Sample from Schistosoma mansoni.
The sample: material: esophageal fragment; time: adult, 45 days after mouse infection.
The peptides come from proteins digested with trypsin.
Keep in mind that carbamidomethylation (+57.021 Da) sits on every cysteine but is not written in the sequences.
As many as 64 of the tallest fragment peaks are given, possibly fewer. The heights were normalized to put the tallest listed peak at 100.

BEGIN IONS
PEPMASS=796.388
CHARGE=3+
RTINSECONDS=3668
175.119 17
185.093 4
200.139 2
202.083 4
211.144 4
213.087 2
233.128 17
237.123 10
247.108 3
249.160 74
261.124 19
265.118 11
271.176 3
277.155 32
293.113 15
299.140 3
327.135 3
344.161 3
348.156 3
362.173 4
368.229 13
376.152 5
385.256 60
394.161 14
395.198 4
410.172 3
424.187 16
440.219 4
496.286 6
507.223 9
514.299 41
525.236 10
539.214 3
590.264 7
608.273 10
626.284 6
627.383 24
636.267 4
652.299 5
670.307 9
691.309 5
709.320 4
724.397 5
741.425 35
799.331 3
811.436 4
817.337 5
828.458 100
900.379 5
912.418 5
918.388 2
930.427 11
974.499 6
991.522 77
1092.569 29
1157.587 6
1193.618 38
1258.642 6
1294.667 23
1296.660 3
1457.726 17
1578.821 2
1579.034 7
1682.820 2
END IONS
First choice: YIYETPYYTTTYSNIEPIR 0.99
PTMs: none; Chemical formula: C112H159N23O35; Theoretical neutral mass: 2386.1369 Da; Intensity explained: 89%; Bonds covered: 14 of 18; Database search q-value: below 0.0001; Neutral mass: 2386.142 Da; Order not fixed by the main ion series: Y1-I2, E4-T5, P6-Y7, P17-I18
Assignments:
- y1 +R, 175.119
- y3 +PI, 385.256
- y4 +E, 514.299
- y5 +I, 627.383
- y6 +N, 741.425
- y7 +S, 828.458
- y8 +Y, 991.522
- y9 +T, 1092.569
- y10 +T, 1193.618
- y11 +T, 1294.667
- y12 +Y, 1457.726
- b2 +YI, 277.155
- b3 +Y, 440.219
- b5 +ET, 670.307
- b7 +PY, 930.427
- y2-NH3, 271.176
- y3-NH3, 368.229
- y4-H2O, 496.286
- y6-NH3, 724.397
- y7-NH3, 811.436
- y8-NH3, 974.499
- b5-H2O, 652.299
- b7-H2O, 912.418
- a2, 249.160
- internal-SN, 202.083
- internal-PI, 211.144
- internal-PY-CO, 233.128
- internal-YT-CO, 237.123
- internal-YT-H2O, 247.108
- internal-PY, 261.124
- internal-YT, 265.118
- internal-YE, 293.113
- internal-YY-CO, 299.140
- internal-YY, 327.135
- internal-TPY-H2O, 344.161
- internal-TPY, 362.173
- internal-YET-H2O, 376.152
- internal-YET, 394.161
- internal-PYY, 424.187
- internal-TPYY, 525.236
- internal-PYYTT, 626.284